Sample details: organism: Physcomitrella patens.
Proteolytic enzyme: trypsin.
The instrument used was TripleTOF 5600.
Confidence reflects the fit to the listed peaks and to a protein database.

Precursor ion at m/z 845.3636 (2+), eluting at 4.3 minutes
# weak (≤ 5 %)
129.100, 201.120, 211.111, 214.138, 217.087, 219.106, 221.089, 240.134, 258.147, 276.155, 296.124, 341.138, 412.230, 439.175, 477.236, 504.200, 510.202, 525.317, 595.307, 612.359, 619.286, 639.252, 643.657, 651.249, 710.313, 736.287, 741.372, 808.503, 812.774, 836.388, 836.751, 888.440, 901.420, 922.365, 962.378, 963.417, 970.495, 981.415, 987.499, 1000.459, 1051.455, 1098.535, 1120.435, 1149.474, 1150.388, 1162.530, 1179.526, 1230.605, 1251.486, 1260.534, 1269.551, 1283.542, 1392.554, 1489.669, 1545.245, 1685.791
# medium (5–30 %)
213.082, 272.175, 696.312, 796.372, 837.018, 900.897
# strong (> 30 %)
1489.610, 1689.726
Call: VTPDQYM[Oxidation]ESLAS[Phospho]PR [0.99]
PTMs: oxidation on M7 and phosphorylation on S12
Elemental formula: C68H109N18O28PS
Theoretical neutral mass: 1688.7117 Da
Cleavages seen: 7 of 13
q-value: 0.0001
Neutral mass: 1688.713 Da
Order not fixed by the main ion series: V1-T2, D4-Q5, Y6-E8, S9-L10, P13-R14
Peak identities: b2 at 201.120, y2 at 272.175, y4-H3PO4 at 412.230, y3 at 439.175, y4 at 510.202, y5-H3PO4 at 525.317, int. PDQYM[Oxidation] at 651.249, y12-H3PO4^2 at 696.312, y6 at 710.313, y12-H2O^2 at 736.287, precursor-H3PO4^2 at 796.372, y8-H3PO4 at 888.440, b8-H2O at 962.378, y9 at 1149.474, b10-H2O at 1162.530, y10-H3PO4 at 1179.526, y11 at 1392.554, y12 at 1489.610, precursor at 1689.726